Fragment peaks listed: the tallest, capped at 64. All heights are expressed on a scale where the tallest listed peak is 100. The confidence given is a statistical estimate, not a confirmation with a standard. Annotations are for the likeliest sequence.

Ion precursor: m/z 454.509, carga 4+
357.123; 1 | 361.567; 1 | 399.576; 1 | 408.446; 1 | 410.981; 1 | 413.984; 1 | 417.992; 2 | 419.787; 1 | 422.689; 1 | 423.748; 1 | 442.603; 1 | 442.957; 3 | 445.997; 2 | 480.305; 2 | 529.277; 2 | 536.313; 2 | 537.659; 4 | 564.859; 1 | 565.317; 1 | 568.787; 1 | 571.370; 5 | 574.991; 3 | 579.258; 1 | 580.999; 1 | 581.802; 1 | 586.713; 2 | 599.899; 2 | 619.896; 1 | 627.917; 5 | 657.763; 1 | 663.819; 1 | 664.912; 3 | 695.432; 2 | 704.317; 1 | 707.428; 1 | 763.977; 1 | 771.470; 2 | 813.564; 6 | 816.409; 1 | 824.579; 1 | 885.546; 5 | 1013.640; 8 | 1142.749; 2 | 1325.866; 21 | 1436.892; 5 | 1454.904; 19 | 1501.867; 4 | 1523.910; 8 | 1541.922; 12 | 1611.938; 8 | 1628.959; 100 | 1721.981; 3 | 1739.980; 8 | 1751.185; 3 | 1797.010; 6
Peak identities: 571.370 y9++ | 627.917 y10++ | 771.470 y13++ | 813.564 y6 | 1013.640 y8 | 1325.866 y11 | 1436.892 y12-H2O | 1454.904 y12 | 1523.910 y13-H2O | 1541.922 y13 | 1611.938 y14-NH3 | 1628.959 y14 | 1739.980 y15-H2O
Leading candidate: GESSEALKAEKRRLIK
Reliability: 99%
Alternatives: none in contention
Mods: none
Matched intensity: 73%
Observed mass: 1814.007 Da
Order taken from the database: G1-E2, A9-E10, K11-K16

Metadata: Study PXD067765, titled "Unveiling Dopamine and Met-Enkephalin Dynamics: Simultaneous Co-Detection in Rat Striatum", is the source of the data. The sample was taken from Rattus norvegicus. The experiment did not involve protease digestion of the sample. MS/MS acquired on timsTOF Pro 2.